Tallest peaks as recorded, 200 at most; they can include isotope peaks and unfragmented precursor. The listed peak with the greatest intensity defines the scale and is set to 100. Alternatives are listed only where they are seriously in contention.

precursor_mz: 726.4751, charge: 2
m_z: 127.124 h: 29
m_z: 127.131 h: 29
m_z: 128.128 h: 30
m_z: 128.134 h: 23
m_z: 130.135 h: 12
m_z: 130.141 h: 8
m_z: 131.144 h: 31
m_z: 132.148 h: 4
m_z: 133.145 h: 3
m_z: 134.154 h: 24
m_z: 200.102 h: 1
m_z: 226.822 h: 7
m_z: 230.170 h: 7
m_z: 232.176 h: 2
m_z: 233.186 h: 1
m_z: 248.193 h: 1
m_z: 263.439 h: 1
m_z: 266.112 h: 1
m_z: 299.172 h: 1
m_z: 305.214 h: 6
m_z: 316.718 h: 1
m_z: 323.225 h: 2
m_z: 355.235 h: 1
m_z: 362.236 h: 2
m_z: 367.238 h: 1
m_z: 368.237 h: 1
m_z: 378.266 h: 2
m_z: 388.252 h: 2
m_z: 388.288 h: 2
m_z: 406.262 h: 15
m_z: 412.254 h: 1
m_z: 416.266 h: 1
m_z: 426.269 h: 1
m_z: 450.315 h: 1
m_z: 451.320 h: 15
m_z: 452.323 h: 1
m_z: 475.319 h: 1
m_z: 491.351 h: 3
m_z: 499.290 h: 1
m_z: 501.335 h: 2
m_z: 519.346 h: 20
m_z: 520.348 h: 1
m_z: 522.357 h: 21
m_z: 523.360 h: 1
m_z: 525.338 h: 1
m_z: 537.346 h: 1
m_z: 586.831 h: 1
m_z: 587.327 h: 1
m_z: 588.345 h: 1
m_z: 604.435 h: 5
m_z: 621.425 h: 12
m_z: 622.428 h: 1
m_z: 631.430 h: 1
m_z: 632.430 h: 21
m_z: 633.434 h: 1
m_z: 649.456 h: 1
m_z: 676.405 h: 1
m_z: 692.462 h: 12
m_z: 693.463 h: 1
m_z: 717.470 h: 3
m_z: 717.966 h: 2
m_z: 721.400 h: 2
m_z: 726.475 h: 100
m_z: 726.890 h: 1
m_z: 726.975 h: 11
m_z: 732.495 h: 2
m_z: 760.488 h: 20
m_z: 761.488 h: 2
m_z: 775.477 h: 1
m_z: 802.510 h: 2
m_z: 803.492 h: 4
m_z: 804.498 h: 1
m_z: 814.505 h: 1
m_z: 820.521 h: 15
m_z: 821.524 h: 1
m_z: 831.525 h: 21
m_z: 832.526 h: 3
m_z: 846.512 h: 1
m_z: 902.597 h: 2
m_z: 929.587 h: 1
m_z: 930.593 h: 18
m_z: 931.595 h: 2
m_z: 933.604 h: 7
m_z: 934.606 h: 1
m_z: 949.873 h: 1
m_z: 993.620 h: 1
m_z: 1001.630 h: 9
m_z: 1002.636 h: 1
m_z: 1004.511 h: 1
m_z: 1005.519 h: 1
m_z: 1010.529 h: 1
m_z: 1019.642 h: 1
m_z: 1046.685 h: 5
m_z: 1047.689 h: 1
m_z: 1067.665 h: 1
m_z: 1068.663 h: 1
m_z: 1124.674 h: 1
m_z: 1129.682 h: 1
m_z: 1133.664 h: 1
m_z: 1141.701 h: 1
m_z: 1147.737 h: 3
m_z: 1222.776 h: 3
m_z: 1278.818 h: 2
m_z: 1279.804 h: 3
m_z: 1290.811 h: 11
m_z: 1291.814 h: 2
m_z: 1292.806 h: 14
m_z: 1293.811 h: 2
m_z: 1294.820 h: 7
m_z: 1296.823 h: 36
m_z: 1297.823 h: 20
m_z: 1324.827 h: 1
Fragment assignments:
451.320: y1
522.357: y2
621.425: y3
692.462: y4
820.521: y5
933.604: y6
1046.685: y7
406.262: b1
519.346: b2
632.430: b3
760.488: b4
831.525: b5
930.593: b6
1001.630: b7
803.492: y5-NH3
501.335: b2-H2O
814.505: b5-NH3
378.266: a1
491.351: a2
604.435: a3
732.495: a4
902.597: a6
717.470: precursor-H2O^2
726.475: precursor^2
200.102: int QA
299.172: int QAV
355.235: int LIQ
412.254: int IQAV
426.269: int LIQA
305.214: whole tag
127.124: tag reporter
127.131: tag reporter
128.128: tag reporter
128.134: tag reporter
130.135: tag reporter
130.141: tag reporter
131.144: tag reporter
132.148: tag reporter
133.145: tag reporter
134.154: tag reporter
452.323: y1 isotope
520.348: b2 isotope
523.360: y2 isotope
622.428: y3 isotope
633.434: b3 isotope
693.463: y4 isotope
717.966: precursor-H2O^2 isotope
726.975: precursor^2 isotope
761.488: b4 isotope
804.498: y5-NH3 isotope
821.524: y5 isotope
832.526: b5 isotope
931.595: b6 isotope
934.606: y6 isotope
1002.636: b7 isotope
1047.689: y7 isotope
Best match: [TMTpro]-TLIQAVAK[TMTpro]
Match confidence: very high
Mods: a TMTpro tag on the N-terminus and a TMTpro tag on K8
Error: -0.8 ppm
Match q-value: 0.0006
Neutral mass: 1450.936 Da

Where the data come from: Protease: trypsin. Instrument = Orbitrap Fusion Lumos.